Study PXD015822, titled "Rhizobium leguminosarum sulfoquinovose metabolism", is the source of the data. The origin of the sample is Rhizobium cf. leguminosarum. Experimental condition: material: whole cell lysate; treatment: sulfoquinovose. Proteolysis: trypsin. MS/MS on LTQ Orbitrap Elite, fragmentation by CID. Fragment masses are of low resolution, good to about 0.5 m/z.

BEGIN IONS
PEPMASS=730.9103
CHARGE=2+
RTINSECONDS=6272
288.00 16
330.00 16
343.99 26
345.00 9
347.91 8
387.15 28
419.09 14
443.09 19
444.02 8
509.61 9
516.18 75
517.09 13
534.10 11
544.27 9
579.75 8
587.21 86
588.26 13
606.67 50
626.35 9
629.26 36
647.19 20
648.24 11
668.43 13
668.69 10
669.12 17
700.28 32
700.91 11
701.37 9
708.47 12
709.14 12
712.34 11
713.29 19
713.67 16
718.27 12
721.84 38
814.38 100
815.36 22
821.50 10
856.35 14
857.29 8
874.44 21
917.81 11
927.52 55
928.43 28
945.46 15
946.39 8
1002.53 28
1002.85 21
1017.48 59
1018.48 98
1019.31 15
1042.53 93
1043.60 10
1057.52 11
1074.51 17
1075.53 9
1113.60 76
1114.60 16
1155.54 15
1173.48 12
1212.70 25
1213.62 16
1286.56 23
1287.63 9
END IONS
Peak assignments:
288.00	y2
387.15	y3
516.18	y4
587.21	y5
700.28	y6
814.38	y7
927.52	y8
1042.53	y9
1113.60	y10
1212.70	y11
606.67	y11(2+)
419.09	b4
534.10	b5
647.19	b6
874.44	b8
945.46	b9
1074.51	b10
1173.48	b11
1286.56	b12
330.00	b3-H2O
629.26	b6-H2O
856.35	b8-H2O
1057.52	b10-NH3
1155.54	b11-H2O
721.84	p-H2O(2+)
517.09	y4 M+1
588.26	y5 M+1
648.24	b6 M+1
815.36	y7 M+1
857.29	b8-H2O M+1
946.39	b9 M+1
1043.60	y9 M+1
1075.53	b10 M+1
1114.60	y10 M+1
1213.62	y11 M+1
1287.63	b12 M+1
Candidate: FTVADLNIAEVLR
Confidence: probable, 90%
Other contenders: FTVADLNLAEVLR, outside chance, 10%
Modified residues: none
Chemical formula: C66H109N17O20
Theoretical neutral mass: 1459.8035 Da
Error: +1.8 ppm
Intensity explained: 67%
Bond coverage: 11 of 12
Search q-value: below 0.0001
Measured neutral mass: 1459.806 Da
Order not shown by the fragments: F1-T2